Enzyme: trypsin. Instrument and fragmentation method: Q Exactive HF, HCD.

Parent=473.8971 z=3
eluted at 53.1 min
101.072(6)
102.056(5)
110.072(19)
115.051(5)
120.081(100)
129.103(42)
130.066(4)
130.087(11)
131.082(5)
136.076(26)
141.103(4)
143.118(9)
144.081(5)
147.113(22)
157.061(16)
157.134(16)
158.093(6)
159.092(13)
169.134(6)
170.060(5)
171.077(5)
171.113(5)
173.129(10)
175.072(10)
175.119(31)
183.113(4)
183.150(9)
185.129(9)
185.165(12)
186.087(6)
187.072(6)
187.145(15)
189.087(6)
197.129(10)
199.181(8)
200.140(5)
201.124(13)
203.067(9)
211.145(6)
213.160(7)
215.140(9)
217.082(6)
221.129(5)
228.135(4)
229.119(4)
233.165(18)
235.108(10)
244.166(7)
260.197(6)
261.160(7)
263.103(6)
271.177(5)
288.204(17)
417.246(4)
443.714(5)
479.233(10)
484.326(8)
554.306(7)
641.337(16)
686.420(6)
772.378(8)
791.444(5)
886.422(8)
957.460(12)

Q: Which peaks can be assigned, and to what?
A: 175.12 = y1+; 288.20 = y2+; 417.25 = y3+; 554.31 = y4+; 641.34 = y5+; 772.38 = y6+; 886.42 = y7+; 443.71 = y7++; 957.46 = y8+; 479.23 = y8++; 203.07 = b2+; 158.09 = y1-NH3+; 271.18 = y2-NH3+; 175.07 = a2+; 102.06 = immonium E; 110.07 = immonium H; 120.08 = immonium F

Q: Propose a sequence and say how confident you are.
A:
* SDFLANMSHEIR 0.99

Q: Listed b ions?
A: b2.

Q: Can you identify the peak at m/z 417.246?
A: It is y3+ at m/z 417.246: the last 3 residues (EIR), charge 1+.